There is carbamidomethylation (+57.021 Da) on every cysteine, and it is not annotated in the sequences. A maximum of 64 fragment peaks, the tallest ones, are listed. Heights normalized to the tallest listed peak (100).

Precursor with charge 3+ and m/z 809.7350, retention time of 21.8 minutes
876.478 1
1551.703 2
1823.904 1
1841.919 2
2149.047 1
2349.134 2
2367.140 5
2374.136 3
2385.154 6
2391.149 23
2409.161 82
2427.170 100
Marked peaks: 876.478 (y6), 1551.703 (b14), 1823.904 (y14-H2O), 1841.919 (y14), 2149.047 (b18), 2427.170 (precursor)
Leading candidate: GPGKMDSRGEHRQDRRERPY
Probability: 60%
Neutral mass: 2426.183 Da

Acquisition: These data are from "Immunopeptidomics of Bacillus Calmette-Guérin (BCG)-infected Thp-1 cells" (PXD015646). Sample details: organism: Homo sapiens infected with Mycobacterium bovis BCG; strain: THP-1; material: macrophage-like cells (PMA-differentiated); treatment: infection with BCG-GFP; extract: HLA class I-bound peptides (W6/32 immunoprecipitation); fraction: pooled even HPLC fractions. No protease was added before measurement. Spectra from Orbitrap Fusion Lumos.